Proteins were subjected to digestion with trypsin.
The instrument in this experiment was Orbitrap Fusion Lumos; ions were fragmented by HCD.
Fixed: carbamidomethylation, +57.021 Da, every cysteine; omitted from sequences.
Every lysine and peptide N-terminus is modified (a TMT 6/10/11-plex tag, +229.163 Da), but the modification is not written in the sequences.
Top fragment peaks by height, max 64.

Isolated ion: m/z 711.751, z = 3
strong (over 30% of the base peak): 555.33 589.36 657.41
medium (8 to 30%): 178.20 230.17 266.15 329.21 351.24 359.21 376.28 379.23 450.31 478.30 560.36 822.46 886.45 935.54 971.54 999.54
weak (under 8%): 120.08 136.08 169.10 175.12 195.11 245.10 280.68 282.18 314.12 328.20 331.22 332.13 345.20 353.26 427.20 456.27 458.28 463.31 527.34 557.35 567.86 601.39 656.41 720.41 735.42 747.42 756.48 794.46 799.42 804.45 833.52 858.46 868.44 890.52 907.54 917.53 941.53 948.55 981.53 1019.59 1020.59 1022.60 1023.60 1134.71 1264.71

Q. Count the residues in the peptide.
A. A total of 16 residues.

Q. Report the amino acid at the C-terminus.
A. Lysine, written K.

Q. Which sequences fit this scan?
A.
- EPVPM(ox)SLPPALVPPSK	99%

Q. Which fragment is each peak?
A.
* 376.28 = y(1)
* 463.31 = y(2)
* 560.36 = y(3)
* 280.68 = y(3)^2
* 657.41 = y(4)
* 329.21 = y(4)^2
* 756.48 = y(5)
* 1134.71 = y(9)
* 567.86 = y(9)^2
* 359.21 = b(1)
* 456.27 = b(2)
* 555.33 = b(3)
* 799.42 = b(5)
* 886.45 = b(6)
* 999.54 = b(7)
* 735.42 = b(5)-64
* 822.46 = b(6)-64
* 868.44 = b(6)-18
* 935.54 = b(7)-64
* 981.53 = b(7)-18
* 331.22 = a(1)
* 527.34 = a(3)
* 858.46 = a(6)
* 971.54 = a(7)
* 169.10 = int(PA)
* 195.11 = int(PP)
* 245.10 = int(PM(ox))
* 266.15 = int(PPA)
* 282.18 = int(PAL)
* 314.12 = int(PM(ox)S-18)
* 332.13 = int(PM(ox)S)
* 379.23 = int(LPPA)
* 478.30 = int(PPALV)
* 230.17 = cleaved tag

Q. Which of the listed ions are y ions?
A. y1, y2, y3, y4, y5 and y9.